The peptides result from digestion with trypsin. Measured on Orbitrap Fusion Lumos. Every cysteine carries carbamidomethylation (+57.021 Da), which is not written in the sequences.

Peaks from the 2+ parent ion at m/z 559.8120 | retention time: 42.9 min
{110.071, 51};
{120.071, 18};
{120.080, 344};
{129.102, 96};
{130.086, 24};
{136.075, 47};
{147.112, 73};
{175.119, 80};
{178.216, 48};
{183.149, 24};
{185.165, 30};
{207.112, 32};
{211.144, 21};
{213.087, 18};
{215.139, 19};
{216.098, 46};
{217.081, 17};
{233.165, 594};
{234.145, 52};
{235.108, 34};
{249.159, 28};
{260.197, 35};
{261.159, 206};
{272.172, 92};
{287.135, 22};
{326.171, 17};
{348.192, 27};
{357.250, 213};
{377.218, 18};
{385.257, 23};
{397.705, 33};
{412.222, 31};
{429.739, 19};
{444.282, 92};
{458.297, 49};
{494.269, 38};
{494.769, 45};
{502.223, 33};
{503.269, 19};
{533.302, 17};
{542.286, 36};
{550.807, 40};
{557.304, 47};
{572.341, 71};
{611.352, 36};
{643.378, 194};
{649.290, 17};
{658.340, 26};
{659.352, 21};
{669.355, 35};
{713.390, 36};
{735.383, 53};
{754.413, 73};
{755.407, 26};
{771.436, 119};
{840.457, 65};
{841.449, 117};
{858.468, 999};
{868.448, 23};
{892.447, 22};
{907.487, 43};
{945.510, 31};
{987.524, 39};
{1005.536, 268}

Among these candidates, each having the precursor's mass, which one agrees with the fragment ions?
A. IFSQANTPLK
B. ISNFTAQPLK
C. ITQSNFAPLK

The answer is A. Matches among the b and y ions: 13 for A, 5 for B and 6 for C.

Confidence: confident, 99%
Fragment assignments: 120.08 (imm. F) | 129.10 (y1-H2O) | 130.09 (y1-NH3) | 147.11 (y1) | 183.15 (internal PL-CO) | 207.11 (internal FS-CO) | 211.14 (internal PL) | 216.10 (internal SQ) | 233.17 (a2) | 235.11 (internal FS) | 260.20 (y2) | 261.16 (b2) | 287.14 (internal SQA) | 348.19 (b3) | 357.25 (y3) | 377.22 (y7-H2O²⁺) | 429.74 (y8²⁺) | 458.30 (y4) | 494.27 (y9-H2O²⁺) | 494.77 (y9-H2O²⁺+i) | 503.27 (y9²⁺) | 550.81 (precursor-H2O²⁺) | 572.34 (y5) | 643.38 (y6) | 754.41 (y7-NH3) | 771.44 (y7) | 840.46 (y8-H2O) | 841.45 (y8-NH3) | 858.47 (y8) | 987.52 (y9-H2O) | 1005.54 (y9)